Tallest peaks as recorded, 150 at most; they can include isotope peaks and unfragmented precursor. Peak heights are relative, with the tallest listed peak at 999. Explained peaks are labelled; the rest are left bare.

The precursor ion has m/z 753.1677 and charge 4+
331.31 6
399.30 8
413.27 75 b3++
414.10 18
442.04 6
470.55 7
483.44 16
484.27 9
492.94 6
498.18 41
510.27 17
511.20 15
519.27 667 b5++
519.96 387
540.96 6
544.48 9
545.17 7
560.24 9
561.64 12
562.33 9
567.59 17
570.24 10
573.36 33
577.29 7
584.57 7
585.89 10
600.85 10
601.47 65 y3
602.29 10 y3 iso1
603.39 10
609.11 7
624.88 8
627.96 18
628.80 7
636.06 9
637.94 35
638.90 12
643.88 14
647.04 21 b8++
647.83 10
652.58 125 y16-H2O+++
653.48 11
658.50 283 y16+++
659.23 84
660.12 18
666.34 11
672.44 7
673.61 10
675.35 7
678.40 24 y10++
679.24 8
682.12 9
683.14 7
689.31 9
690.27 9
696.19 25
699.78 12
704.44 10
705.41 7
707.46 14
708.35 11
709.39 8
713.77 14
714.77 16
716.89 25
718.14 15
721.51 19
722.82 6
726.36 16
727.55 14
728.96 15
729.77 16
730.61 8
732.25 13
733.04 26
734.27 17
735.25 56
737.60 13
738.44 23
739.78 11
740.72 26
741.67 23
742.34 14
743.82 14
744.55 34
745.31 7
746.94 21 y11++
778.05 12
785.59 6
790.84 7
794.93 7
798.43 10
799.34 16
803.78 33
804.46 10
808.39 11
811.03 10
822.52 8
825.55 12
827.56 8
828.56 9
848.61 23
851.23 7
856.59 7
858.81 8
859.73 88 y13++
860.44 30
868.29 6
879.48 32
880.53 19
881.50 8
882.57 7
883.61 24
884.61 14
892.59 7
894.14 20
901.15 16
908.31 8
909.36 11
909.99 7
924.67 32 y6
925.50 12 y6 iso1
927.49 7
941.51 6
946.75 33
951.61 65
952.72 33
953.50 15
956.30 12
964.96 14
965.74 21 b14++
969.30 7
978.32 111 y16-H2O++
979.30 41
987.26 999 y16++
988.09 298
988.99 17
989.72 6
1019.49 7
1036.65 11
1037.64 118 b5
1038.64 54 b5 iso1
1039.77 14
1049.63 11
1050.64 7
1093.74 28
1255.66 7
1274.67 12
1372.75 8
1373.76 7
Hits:
1) (tmt)-THK(tmt)PDPGTPQHTSSRPPEPQK(tmt), firm, 99%
Modified residues: a TMT 6/10/11-plex tag on the N-terminus, a TMT 6/10/11-plex tag on K3 and a TMT 6/10/11-plex tag on K21
Molecular formula: C123[13C]12H216N35[15N]3O39
Precursor mass error: +0.5 ppm
Backbone bonds with an ion: 8 of 20
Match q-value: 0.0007
Source protein: Tight junction protein 2 (TJP2, Q9UDY2)
Observed mass: 3008.642 Da
Order not shown by the fragments: T1-K3, P4-D5, P6-T8, P9-Q10, T12-S14, P16-E18, P19-K21

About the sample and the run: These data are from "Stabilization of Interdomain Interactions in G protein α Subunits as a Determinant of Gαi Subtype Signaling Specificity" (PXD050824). Species of origin: Homo sapiens. The proteins were cleaved with trypsin. Fragmentation: CID; instrument: Orbitrap Fusion. Fragment tolerance: 0.5 m/z.